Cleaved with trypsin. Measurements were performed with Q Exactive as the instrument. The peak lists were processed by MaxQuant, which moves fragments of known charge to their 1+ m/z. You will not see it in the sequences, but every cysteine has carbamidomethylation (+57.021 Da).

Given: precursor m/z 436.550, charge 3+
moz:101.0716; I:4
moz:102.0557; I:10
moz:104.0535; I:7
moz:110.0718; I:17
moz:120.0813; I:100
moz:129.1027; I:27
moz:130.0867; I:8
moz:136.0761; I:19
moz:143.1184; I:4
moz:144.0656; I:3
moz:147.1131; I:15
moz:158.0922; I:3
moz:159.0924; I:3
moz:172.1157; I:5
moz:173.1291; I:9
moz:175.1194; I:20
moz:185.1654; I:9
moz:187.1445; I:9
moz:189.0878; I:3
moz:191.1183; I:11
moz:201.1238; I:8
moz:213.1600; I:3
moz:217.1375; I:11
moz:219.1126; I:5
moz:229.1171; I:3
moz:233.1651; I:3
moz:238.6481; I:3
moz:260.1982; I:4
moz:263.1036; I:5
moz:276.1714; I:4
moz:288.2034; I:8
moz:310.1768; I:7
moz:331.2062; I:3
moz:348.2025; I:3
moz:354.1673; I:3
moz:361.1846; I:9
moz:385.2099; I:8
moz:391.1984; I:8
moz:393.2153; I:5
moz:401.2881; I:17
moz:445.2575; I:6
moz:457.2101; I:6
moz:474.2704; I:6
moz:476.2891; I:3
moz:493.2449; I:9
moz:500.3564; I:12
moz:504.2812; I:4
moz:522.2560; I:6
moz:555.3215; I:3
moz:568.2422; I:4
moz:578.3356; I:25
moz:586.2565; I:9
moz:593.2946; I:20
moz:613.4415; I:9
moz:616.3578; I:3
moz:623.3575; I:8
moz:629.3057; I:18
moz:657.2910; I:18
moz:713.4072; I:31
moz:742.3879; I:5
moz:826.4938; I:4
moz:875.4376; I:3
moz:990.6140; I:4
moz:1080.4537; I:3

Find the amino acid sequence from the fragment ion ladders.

A neutral mass of 1306.628 Da follows from the precursor at m/z 436.550 with charge 3+.

y ladder as read from the C-terminus, with water plus a proton (19.018) as the base:
y1 147.1131: +128.0953 = K
y2 310.1768: +163.0637 = Y
y3 457.2101: +147.0333 = M(+15.99)
y4 586.2565: +129.0464 = E
y5 657.2910: +71.0345 = A
MH+ - last y ion: 650.34 = a gap (residues unknown)

b ions, from the N-terminus, starting at a proton (1.007):
b2 276.1714: +275.1641 = tentatively F + K, order unknown
b3 391.1984: +115.0270 = D
b4 504.2812: +113.0828 = L/I

Joining the ladders at b 504.2812 and y 657.2910: 147.07 = F

Partial sequence: [275.1641 Da]DLFAEM(+15.99)YK. Mass does not tell L from I, so L stands for either.

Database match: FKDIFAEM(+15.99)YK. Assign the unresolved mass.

FK accounts for the 275.1641 gap (calc. 275.163).
Calculated mass 1306.627 Da; observed 1306.628 Da.

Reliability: 99%
Labelled peaks: 147.1131 [y1]; 310.1768 [y2]; 457.2101 [y3]; 586.2565 [y4]; 657.2910 [y5]; 276.1714 [b2]; 391.1984 [b3]; 504.2812 [b4]; 129.1027 [y1-18]; 130.0867 [y1-17]; 393.2153 [y3-64]; 522.2560 [y4-64]; 568.2422 [y4-18]; 593.2946 [y5-64]; 476.2891 [a4]; 102.0557 [imm. E]; 104.0535 [imm. M]; 120.0813 [imm. F]; 136.0761 [imm. Y]